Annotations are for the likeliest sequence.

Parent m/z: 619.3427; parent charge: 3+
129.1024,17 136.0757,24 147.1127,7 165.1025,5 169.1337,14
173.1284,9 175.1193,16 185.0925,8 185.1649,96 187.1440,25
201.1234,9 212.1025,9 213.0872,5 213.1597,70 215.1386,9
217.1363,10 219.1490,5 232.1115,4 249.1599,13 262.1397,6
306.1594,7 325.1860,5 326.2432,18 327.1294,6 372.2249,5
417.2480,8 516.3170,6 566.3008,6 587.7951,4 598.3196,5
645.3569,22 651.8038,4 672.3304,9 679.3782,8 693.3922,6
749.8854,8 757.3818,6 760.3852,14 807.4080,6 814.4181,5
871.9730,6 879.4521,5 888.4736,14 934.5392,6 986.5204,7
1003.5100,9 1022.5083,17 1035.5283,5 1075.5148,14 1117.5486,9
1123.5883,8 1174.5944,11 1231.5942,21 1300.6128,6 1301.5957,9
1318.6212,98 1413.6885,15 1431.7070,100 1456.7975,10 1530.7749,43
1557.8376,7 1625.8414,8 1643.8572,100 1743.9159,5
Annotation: 173.13 IS-CO internal, 175.12 y1+, 185.16 a2+, 201.12 IS internal, 213.16 b2+, 326.24 b3+, 417.25 y3+, 516.32 y4+, 645.36 y5+, 757.38 y13-NH3++, 760.39 y6+, 871.97 y15++, 888.47 y7+, 1003.51 y8+, 1117.55 y9+, 1231.59 y10+, 1300.61 y11-H2O+, 1301.60 y11-NH3+, 1318.62 y11+, 1413.69 y12-H2O+, 1431.71 y12+, 1530.77 y13+, 1625.84 y14-H2O+, 1643.86 y14+
Top candidate: IVLVISNNDKDEVLER
Conf.: very high, 99%
Modifications: none | Precursor error: +0.6 ppm | Backbone bonds with an ion: 14 of 15 | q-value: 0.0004 | Source protein: Mitotic spindle assembly checkpoint protein MAD2A (NEMVEDRAFT_v1g235892, A7SSG0) | Position in protein: 83-98 | Taxon: Nematostella vectensis | Neutral mass: 1855.006 Da | Stretches of unproven order: L14-E15

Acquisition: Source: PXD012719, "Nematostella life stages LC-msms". Species of origin: Nematostella vectensis. Peptides were generated by digestion with trypsin. Which instrument? Q Exactive. Charge deconvolution was applied to those fragments whose charge was readable.